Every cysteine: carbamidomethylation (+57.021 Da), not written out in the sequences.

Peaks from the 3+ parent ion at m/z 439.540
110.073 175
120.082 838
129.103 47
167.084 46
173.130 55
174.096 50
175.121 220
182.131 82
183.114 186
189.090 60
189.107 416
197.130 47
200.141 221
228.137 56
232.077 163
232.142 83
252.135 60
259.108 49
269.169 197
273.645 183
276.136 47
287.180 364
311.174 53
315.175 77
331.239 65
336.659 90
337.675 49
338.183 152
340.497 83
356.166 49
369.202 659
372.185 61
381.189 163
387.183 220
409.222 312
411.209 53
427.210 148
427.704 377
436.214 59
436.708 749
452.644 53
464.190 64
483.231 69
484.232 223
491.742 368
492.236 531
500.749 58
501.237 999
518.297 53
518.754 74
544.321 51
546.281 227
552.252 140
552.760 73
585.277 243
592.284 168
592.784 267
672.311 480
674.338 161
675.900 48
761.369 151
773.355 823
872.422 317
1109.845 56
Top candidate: (carb)-LCQVTSTDHGR
Assignment confidence: 99%
Bond coverage: 9 of 10
Protein: Sialidase-2 (NEU2, Q9Y3R4)
Taxon: Homo sapiens
Order not fixed by the main ion series: L1-C2
Fragment assignments:
175.121 y_1
232.142 y_2
369.202 y_3
484.232 y_4
585.277 y_5
672.311 y_6
336.659 y_6++
773.355 y_7
387.183 y_7++
872.422 y_8
500.749 y_9++
491.742 y_9-H2O++
492.236 y_9-NH3++
129.103 a_1
189.090 internal TS
200.141 internal QV-CO
228.137 internal QV
110.073 H immonium

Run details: Sample origin: Homo sapiens. Enzyme: trypsin. MS/MS fragmentation: HCD.